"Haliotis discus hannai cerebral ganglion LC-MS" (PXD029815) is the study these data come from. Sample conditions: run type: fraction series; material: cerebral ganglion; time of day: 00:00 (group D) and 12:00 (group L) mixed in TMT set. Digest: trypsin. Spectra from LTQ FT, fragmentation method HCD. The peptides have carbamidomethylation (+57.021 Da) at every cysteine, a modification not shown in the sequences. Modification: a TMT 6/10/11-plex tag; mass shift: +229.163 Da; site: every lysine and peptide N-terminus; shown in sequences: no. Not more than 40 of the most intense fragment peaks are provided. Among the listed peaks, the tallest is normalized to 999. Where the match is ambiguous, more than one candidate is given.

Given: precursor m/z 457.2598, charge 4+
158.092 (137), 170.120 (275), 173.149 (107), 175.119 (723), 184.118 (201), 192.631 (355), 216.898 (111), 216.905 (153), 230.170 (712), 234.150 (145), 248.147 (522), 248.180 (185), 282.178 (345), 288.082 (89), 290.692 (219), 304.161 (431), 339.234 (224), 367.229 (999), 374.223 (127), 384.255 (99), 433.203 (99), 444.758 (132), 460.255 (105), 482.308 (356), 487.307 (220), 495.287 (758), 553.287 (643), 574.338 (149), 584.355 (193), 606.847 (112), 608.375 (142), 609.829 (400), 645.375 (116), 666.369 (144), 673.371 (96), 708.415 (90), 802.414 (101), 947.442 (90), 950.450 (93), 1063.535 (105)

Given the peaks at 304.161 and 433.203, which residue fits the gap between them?
They sit 129.042 apart, and that matches glutamate (E) (residue mass 129.043).

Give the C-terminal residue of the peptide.
Arginine [R].

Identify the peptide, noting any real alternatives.
HQLLGEKEEER - almost certain, 99%

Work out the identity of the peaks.
175.119: y1 +R, 304.161: y2 +E, 433.203: y3 +E, 460.255: y5²⁺ +KE, 553.287: y7²⁺ +GE, 609.829: y8²⁺ +L, 666.369: y9²⁺ +L, 367.229: b1 +H, 184.118: b1²⁺, 495.287: b2 +Q, 248.147: b2²⁺, 608.375: b3 +L, 158.092: y1-NH3, 339.234: a1, 487.307: internal-EK, 673.371: internal-GEKE, 230.170: cleaved tag

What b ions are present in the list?
b1, b2 and b3.

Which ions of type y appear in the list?
y1, y2, y3, y5, y7, y8 and y9.

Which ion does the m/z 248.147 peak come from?
For m/z 248.147, the assignment is b2²⁺: the first 2 residues (HQ), charge 2+.

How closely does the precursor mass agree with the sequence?
The calculated m/z is 457.2598, so the error is +0.1 ppm.